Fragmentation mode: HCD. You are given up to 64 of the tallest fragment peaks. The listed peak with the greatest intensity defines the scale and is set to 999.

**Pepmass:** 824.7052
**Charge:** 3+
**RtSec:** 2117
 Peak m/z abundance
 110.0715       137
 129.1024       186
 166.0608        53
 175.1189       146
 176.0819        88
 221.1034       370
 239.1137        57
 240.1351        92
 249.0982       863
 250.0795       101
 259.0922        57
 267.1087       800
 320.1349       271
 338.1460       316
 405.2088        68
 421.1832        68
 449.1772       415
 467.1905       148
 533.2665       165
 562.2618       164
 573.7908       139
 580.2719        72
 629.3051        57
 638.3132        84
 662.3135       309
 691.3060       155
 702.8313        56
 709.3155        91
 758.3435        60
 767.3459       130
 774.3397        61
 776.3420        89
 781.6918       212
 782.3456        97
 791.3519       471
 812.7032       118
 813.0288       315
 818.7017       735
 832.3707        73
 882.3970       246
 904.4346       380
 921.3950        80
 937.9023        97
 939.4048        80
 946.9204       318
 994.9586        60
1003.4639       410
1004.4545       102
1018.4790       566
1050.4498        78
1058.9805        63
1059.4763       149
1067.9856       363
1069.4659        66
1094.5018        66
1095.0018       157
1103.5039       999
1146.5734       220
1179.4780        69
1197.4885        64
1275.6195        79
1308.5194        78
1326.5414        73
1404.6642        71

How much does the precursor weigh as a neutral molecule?
Result 2471.094 Da; calc: (m/z − 1.00728) × 3.

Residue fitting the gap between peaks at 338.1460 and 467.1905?
The spacing comes out at 129.0445. That corresponds to glutamate (E), residue mass 129.0426.

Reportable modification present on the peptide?
Yes, the peptide has deamidation on Q1.

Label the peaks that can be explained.
175.1189 = y1 +R; 405.2088 = y3 +TE; 533.2665 = y4 +Q; 662.3135 = y5 +E; 791.3519 = y6 +E; 904.4346 = y7 +L; 1018.4790 = y8 +N; 1146.5734 = y9 +K; 573.7908 = y9++; 1275.6195 = y10 +E; 638.3132 = y10++; 1404.6642 = y11 +E; 702.8313 = y11++; 882.3970 = y14++ +TEE; 946.9204 = y15++ +E; 1003.4639 = y16++ +L; 1067.9856 = y17++ +E; 1103.5039 = y18++ +A; 781.6918 = y19+++ +H; 267.1087 = b2 +Q(+0.98)H; 338.1460 = b3 +A; 467.1905 = b4 +E; 580.2719 = b5 +L; 709.3155 = b6 +E; 939.4048 = b8 +TE; 1197.4885 = b10 +EE; 1326.5414 = b11 +E; 629.3051 = y10-H2O++; 758.3435 = y12-H2O++; 994.9586 = y16-NH3++; 1058.9805 = y17-H2O++; 1059.4763 = y17-NH3++; 1094.5018 = y18-H2O++; 249.0982 = b2-H2O; 250.0795 = b2-NH3; 320.1349 = b3-H2O; 449.1772 = b4-H2O; 562.2618 = b5-H2O; 691.3060 = b6-H2O; 921.3950 = b8-H2O; 1179.4780 = b10-H2O; 1308.5194 = b11-H2O; 832.3707 = b14-H2O++; 239.1137 = a2; 818.7017 = precursor-H2O+++; 259.0922 = EE internal; 110.0715 = imm H; 1095.0018 = y18-H2O++ iso1

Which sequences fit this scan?
Q(+0.98)HAELETEEEEKNLEEQTER [0.99]